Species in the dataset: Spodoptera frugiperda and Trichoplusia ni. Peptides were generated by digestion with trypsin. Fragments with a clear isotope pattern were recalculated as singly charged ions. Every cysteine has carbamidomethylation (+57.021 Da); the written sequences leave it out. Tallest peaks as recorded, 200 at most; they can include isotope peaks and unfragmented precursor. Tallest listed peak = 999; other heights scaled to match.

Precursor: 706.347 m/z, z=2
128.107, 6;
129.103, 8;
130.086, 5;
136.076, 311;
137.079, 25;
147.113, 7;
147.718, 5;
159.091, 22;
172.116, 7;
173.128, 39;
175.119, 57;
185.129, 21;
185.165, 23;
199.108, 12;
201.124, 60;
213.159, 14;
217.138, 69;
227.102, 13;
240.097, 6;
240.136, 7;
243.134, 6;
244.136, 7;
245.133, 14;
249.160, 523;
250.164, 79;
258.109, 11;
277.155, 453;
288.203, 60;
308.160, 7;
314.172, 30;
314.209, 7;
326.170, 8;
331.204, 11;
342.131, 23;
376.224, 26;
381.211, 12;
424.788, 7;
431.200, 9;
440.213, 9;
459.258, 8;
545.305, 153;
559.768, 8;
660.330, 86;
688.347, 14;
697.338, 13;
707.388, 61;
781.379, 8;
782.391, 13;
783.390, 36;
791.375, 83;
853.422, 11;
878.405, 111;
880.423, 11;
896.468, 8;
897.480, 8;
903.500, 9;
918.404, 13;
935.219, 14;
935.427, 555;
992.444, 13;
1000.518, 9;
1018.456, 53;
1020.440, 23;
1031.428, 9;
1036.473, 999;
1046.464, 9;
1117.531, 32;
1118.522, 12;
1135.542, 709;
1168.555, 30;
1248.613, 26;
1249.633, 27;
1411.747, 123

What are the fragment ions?
175.12 -> y1; 288.20 -> y2; 545.31 -> y4; 660.33 -> y5; 791.38 -> y6; 878.41 -> y7; 935.43 -> y8; 1036.47 -> y9; 1135.54 -> y10; 277.16 -> b2; 376.22 -> b3; 918.40 -> y8-17; 1018.46 -> y9-18; 1117.53 -> y10-18; 459.26 -> b4-18; 249.16 -> a2; 697.34 -> precursor-18^2; 173.13 -> internal VT-28; 185.17 -> internal LV-28; 201.12 -> internal VT; 213.16 -> internal LV; 240.10 -> internal QE-18; 243.13 -> internal EL; 258.11 -> internal QE; 314.21 -> internal LVT; 136.08 -> imm Y; 137.08 -> imm Y iso1; 250.16 -> a2 iso1

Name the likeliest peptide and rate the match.
YLVTGSMDQELR 0.99

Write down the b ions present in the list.
b2 and b3.